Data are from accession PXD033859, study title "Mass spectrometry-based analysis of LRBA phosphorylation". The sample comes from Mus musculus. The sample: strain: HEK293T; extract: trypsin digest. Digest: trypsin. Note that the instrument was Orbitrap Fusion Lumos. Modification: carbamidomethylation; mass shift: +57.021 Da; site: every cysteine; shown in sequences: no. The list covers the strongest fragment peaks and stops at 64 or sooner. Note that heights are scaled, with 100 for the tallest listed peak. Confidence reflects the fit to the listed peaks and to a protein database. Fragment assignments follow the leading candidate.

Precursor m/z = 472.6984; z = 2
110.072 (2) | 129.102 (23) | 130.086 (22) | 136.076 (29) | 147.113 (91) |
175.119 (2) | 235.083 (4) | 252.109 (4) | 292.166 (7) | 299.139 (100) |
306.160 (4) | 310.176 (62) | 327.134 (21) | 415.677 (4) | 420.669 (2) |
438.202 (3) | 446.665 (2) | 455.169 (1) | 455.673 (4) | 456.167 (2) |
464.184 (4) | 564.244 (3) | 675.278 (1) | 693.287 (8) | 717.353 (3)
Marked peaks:
m/z 175.119: y1 +R
m/z 306.160: y2 +M
m/z 564.244: y4 +EE
m/z 693.287: y5 +E
m/z 415.677: y6 2+ +H
m/z 252.109: b2 +NH
m/z 675.278: y5-H2O
m/z 235.083: b2-NH3
m/z 464.184: precursor-NH3 2+
m/z 110.072: imm(H)
Leading candidate: NHEEEMR - 90%
Modifications: none
Precursor error: +0.5 ppm
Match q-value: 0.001
Precursor neutral mass: 943.382 Da